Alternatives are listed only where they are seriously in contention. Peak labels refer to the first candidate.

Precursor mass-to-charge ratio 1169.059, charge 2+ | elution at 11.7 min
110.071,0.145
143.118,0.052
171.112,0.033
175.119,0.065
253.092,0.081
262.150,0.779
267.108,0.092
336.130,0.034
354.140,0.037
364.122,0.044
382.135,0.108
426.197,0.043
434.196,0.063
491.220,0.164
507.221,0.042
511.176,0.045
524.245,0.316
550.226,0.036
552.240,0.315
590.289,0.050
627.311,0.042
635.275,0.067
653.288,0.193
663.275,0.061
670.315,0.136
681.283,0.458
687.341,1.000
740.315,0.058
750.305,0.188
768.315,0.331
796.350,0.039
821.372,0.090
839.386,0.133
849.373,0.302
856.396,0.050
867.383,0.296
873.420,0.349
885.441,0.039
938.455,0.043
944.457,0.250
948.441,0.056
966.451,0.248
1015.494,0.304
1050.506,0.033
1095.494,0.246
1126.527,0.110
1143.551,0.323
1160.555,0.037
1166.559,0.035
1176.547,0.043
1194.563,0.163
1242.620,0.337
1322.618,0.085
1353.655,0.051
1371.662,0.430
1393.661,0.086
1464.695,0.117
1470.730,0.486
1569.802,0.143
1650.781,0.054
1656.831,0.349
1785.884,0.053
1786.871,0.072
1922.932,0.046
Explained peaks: 175.119 y1 +R, 262.150 y2 +S, 434.196 y4 +GD, 491.220 y5 +G, 590.289 y6 +V, 687.341 y7 +P, 873.420 y8 +W, 944.457 y9 +A, 1015.494 y10 +A, 1143.551 y11 +Q, 1242.620 y12 +V, 1371.662 y13 +E, 1470.730 y14 +V, 1569.802 y15 +V, 1656.831 y16 +S, 1785.884 y17 +E, 1922.932 y18 +H, 171.112 b2 +GL, 552.240 b5 +EDH, 681.283 b6 +E, 768.315 b7 +S, 867.383 b8 +V, 966.451 b9 +V, 1095.494 b10 +E, 1194.563 b11 +V, 1322.618 b12 +Q, 1393.661 b13 +A, 1464.695 b14 +A, 1650.781 b15 +W, 670.315 y7-NH3, 856.396 y8-NH3, 1126.527 y11-NH3, 1353.655 y13-H2O, 663.275 b6-H2O, 750.305 b7-H2O, 849.373 b8-H2O, 948.441 b9-H2O, 1176.547 b11-H2O, 143.118 a2, 524.245 a5, 653.288 a6, 740.315 a7, 839.386 a8, 938.455 a9, 1166.559 a11, 253.092 DH internal, 267.108 HE internal, 336.130 HES-H2O internal, 354.140 HES internal, 364.122 EDH-H2O internal, 382.135 EDH internal, 426.197 PVGGD internal, 511.176 EDHE internal, 110.071 imm(H)
Peptide: GLEDHESVVEVQAAWPVGGDSR - near certain
Modified residues: none | Matched intensity: 95% | Cleavages seen: 18 of 21 | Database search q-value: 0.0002 | Observed mass: 2336.103 Da | Order taken from the database: G1-L2, E3-D4, G19-D20

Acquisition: The sample: material: cells. The protein sample was treated with trypsin for digestion. Measurements were performed with Orbitrap Fusion Lumos as the instrument.